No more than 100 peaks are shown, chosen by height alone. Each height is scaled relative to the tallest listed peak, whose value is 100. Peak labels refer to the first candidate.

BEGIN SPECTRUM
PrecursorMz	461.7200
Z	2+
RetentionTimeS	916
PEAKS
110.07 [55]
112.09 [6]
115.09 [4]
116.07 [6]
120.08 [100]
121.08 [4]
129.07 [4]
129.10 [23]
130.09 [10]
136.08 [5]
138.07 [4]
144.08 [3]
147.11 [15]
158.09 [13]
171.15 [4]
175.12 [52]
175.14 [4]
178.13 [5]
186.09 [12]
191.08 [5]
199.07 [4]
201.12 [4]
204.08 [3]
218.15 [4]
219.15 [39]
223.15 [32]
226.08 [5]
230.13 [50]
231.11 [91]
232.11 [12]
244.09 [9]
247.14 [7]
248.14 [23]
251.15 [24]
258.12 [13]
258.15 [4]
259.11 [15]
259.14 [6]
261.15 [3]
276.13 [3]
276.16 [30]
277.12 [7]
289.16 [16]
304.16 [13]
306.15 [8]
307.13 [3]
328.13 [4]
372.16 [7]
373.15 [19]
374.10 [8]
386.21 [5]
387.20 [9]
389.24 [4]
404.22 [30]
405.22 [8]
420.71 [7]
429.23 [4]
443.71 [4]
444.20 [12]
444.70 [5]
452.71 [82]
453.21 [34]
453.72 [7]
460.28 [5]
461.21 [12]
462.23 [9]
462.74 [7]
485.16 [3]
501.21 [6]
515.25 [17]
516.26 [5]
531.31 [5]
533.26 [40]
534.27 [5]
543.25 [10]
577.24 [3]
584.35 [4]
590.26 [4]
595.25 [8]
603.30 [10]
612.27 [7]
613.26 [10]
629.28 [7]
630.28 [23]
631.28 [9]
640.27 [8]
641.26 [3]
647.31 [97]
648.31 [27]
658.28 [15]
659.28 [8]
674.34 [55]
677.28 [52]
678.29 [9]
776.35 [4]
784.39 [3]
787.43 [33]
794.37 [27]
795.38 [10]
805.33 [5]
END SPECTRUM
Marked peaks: 175.12 -> y1; 276.16 -> y2; 404.22 -> y3; 533.26 -> y4; 647.31 -> y5; 794.37 -> y6; 276.13 -> b2; 158.09 -> y1-NH3; 258.15 -> y2-H2O; 259.14 -> y2-NH3; 386.21 -> y3-H2O; 387.20 -> y3-NH3; 515.25 -> y4-H2O; 630.28 -> y5-NH3; 258.12 -> b2-H2O; 259.11 -> b2-NH3; 372.16 -> b3-H2O; 373.15 -> b3-NH3; 501.21 -> b4-H2O; 248.14 -> a2; 452.71 -> p-H2O²⁺; 226.08 -> internal NE-H2O; 244.09 -> internal NE; 112.09 -> imm. R-NH3; 120.08 -> imm. F; 121.08 -> imm. F iso1; 405.22 -> y3 iso1; 453.21 -> p-H2O²⁺ iso1; 453.72 -> p-H2O²⁺ iso2; 516.26 -> y4-H2O iso1; 534.27 -> y4 iso1; 631.28 -> y5-NH3 iso1; 648.31 -> y5 iso1; 795.38 -> y6 iso1
Possible identities: {"QFNEQTR": 0.99}
Modified residues: none
Elemental formula: C38H59N13O14
Calculated mass: 921.4304 Da
Precursor error: -5.4 ppm
Matched intensity: 47%
Precursor neutral mass: 921.425 Da
Order taken from the database: none

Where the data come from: Digestion: trypsin. MS instrument: Orbitrap Exploris 480 | fragmentation: HCD.